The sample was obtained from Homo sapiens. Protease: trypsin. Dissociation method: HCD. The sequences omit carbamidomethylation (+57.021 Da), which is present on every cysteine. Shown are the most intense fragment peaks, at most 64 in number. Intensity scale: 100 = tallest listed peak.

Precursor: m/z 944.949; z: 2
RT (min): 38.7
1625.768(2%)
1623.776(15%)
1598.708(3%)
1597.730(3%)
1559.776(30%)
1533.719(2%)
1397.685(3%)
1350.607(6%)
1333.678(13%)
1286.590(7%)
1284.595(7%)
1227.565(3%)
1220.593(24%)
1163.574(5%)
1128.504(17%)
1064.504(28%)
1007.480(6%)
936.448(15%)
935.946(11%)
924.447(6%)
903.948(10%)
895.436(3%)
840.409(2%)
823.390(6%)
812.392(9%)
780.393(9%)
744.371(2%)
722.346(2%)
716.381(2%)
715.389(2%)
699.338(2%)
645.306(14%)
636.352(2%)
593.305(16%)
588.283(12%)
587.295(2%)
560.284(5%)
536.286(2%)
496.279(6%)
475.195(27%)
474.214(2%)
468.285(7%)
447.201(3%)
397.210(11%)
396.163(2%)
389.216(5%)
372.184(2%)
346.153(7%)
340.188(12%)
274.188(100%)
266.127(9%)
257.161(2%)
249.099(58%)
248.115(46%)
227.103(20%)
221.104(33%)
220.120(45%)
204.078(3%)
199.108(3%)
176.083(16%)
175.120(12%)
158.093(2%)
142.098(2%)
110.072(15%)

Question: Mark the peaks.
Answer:
110.07,Imm-H
158.09,y1-NH3
175.12,y1
199.11,PE-CO internal
227.10,PE internal
248.12,b2-H2O
249.10,b2-NH3
257.16,y2-NH3
266.13,b2
274.19,y2
340.19,PEL internal
346.15,b3-NH3
389.22,y3
397.21,PELG internal
474.21,b4-H2O
475.20,b4-NH3
496.28,PELGV internal
536.29,y4
587.30,b5-H2O
588.28,b5-NH3
593.31,y5
645.31,b6-NH3
699.34,y13 2+
722.35,y6
744.37,b7-NH3
780.39,y15-CH4SO 2+
812.39,y15 2+
823.39,y7
924.45,y8
935.95,parent-H2O 2+
936.45,parent-H2O 2+ isotope
1007.48,y9-CH4SO
1064.50,y10-CH4SO
1128.50,y10
1163.57,y11-CH4SO
1220.59,y12-CH4SO
1227.57,y11
1284.60,y12
1333.68,y13-CH4SO
1397.69,y13
1559.78,y15-CH4SO
1623.78,y15

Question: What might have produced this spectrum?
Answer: QHPELGVGM(+15.99)TTEGFDVR [near certain]

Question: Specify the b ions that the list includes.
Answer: b2.

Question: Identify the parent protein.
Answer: Intraflagellar transport protein 70A (IFT70A, Q86WT1), residues 221 to 237.

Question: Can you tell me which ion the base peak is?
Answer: The ion y2 accounts for m/z 274.188: the last 2 residues (VR), charge 1+.